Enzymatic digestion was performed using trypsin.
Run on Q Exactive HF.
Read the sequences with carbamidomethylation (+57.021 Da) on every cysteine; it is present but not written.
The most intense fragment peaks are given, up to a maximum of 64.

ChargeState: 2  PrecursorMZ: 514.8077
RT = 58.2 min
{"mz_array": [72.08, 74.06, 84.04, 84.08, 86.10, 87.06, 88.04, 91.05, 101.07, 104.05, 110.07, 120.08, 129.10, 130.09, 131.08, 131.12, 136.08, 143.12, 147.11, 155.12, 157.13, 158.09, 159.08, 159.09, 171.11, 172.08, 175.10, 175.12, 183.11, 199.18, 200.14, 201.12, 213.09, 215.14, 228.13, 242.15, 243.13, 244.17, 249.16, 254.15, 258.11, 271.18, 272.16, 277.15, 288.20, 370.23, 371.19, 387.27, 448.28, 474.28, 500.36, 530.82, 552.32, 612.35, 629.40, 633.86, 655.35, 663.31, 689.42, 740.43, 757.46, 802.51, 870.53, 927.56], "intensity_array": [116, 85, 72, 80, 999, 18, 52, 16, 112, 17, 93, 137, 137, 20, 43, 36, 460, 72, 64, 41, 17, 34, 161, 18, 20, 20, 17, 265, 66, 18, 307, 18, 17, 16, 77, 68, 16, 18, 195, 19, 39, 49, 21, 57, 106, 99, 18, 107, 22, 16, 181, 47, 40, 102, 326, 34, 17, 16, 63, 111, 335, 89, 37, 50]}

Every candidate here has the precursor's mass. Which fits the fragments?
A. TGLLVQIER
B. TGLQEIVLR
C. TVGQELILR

B, that is, TGLQEIVLR.

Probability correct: 99%
Fragment annotation: 72.08 = immonium V, 74.06 = a1, 84.04 = immonium E-H2O, 86.10 = immonium L/I, 101.07 = immonium Q, 131.08 = a2, 143.12 = internal-GL-CO, 158.09 = y1-NH3, 159.08 = b2, 171.11 = internal-GL, 175.12 = y1, 215.14 = internal-EI-CO, 242.15 = internal-LQ, 243.13 = internal-EI, 244.17 = a3, 254.15 = b3-H2O, 258.11 = internal-QE, 271.18 = y2-NH3, 272.16 = b3, 288.20 = y2, 370.23 = y6-H2O^2+, 371.19 = internal-LQE, 387.27 = y3, 500.36 = y4, 629.40 = y5, 740.43 = y6-NH3, 757.46 = y6, 870.53 = y7, 927.56 = y8